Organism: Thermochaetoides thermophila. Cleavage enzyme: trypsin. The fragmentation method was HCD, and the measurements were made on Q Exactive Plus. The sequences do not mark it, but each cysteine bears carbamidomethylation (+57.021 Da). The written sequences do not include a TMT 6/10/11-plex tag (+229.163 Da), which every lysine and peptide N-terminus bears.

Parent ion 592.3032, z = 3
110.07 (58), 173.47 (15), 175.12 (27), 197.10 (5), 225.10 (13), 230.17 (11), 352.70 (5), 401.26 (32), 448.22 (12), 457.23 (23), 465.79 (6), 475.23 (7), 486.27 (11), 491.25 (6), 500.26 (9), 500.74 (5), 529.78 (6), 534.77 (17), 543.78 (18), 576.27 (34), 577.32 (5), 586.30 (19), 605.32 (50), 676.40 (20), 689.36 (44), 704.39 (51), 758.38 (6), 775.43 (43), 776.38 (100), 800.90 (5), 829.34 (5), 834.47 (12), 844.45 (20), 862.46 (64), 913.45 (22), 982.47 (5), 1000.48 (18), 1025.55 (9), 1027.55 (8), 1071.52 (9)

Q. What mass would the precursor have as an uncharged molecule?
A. Using (m/z − 1.00728) × 3, the mass is 1773.888 Da.

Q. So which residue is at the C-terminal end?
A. The residue is arginine (R).

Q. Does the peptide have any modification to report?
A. No modification to report.

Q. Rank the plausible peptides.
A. {"FGGGGVASHSITNADR": "secure, 99%"}

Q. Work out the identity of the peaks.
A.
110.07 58 imm. H
173.47 15 ?
175.12 27 y1
197.10 5 int. SH-CO
225.10 13 int. SH
230.17 11 cleaved tag
352.70 5 ?
401.26 32 ?
448.22 12 y8-H2O++
457.23 23 y8++
465.79 6 ?
475.23 7 y4
486.27 11 ?
491.25 6 b9-H2O++
500.26 9 b9++
500.74 5 y9++
529.78 6 ?
534.77 17 b10-H2O++
543.78 18 b10++
576.27 34 y5
577.32 5 a5
586.30 19 prec-H2O+++
605.32 50 b5
676.40 20 a6
689.36 44 y6
704.39 51 b6
758.38 6 y7-H2O
775.43 43 b7
776.38 100 y7
800.90 5 b15++
829.34 5 ?
834.47 12 a8
844.45 20 b8-H2O
862.46 64 b8
913.45 22 y8
982.47 5 y9-H2O
1000.48 18 y9
1025.55 9 ?
1027.55 8 ?
1071.52 9 y10

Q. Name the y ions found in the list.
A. y1, y4, y5, y6, y7, y8, y9 and y10.

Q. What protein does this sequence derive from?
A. Splicing factor 3a subunit 2-like protein (CTHT_0034960, G0S6H7, Chaetomium thermophilum), residues 11 to 26.

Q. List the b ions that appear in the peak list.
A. b5, b6, b7, b8, b9, b10 and b15.